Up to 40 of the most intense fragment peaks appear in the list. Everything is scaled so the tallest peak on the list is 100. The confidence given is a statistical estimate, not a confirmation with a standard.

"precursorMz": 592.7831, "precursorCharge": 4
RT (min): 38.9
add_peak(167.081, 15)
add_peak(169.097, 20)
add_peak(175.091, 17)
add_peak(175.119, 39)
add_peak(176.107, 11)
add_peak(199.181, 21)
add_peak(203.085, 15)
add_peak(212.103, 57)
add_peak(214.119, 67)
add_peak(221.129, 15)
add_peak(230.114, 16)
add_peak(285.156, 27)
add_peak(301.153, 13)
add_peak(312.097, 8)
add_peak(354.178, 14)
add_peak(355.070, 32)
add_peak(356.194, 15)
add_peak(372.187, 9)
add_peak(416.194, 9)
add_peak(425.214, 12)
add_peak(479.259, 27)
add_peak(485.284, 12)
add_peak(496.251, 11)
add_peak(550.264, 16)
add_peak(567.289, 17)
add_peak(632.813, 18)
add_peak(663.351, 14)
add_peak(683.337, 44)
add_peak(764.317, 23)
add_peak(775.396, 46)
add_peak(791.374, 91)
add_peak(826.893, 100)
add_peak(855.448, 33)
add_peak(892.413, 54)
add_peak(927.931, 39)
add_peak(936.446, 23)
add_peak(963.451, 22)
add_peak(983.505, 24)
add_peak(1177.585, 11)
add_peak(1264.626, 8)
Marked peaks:
y7: 855.448
y8: 983.505
y10: 1177.585
y11: 1264.626
y11 2+: 632.813
y12 2+: 683.337
y14 2+: 791.374
y15 2+: 826.893
y16 2+: 892.413
y17 2+: 927.931
y18 2+: 963.451
b3: 230.114
b4: 301.153
b5: 372.187
b3-H2O: 212.103
b5-H2O: 354.178
b6-H2O: 425.214
b7-H2O: 496.251
b8-H2O: 567.289
internal-AM-CO: 175.091
internal-AM: 203.085
internal-AAA: 214.119
internal-AAAA: 285.156
ID: GTAAAAAAMASETSGHQGYQGFRK
Est. probability: 0.99
Elemental formula: C99H154N32O34S
Precursor mass error: +0.3 ppm
Explained intensity: 67%
Bonds covered: 13 of 23
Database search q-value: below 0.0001
Measured neutral mass: 2367.103 Da
Order taken from the database: G1-A3, S11-E12, G15-H16, G18-K24

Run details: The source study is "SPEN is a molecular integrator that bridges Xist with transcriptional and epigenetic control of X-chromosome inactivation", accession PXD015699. The sample originates from Mus musculus. Sample conditions: material: nuclear extract; extract: GFP-trap immunoprecipitate. Digestion was done with trypsin. Data were collected with HCD fragmentation on Q Exactive HF-X.